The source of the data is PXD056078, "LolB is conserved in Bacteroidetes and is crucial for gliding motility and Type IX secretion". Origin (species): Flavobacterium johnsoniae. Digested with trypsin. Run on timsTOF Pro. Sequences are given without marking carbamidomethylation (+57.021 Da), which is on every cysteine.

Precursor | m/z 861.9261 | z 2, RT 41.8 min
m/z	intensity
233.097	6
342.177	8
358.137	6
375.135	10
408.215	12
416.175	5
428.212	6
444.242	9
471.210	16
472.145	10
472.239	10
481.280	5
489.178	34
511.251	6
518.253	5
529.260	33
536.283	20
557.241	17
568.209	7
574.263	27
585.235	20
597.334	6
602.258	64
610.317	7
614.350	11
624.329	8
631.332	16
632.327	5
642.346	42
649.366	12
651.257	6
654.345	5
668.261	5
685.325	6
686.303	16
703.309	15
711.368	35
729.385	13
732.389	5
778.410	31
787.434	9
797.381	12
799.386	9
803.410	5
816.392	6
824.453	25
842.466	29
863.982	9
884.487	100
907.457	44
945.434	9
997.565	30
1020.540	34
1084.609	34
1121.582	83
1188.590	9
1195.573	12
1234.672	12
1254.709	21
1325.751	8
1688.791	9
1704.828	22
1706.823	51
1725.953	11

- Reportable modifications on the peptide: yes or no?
  Nope.

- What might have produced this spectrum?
  MENNITLEEIQNFK
Assignment confidence: firm

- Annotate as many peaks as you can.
  a2 233.097
internal NNI 342.177
internal ENN 358.137
b3 375.135
b4-NH3 472.145
b4 489.178
y4 536.283
a5 574.263
b5-NH3 585.235
b5 602.258
y5 649.366
b6 703.309
y6 778.410
b7 816.392
y7 907.457
b8 945.434
y8 1020.540
y9 1121.582
y10 1234.672

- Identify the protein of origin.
  Proton-dependent oligopeptide transporter, POT family (SAMN05444388_101520, A0A1M5GQG2), residues 1 to 14.

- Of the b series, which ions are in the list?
  b3, b4, b5, b6, b7 and b8.

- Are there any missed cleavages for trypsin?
  The peptide contains none.

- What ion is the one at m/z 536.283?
  For m/z 536.283, the assignment is y4: the last 4 residues (QNFK), charge 1+.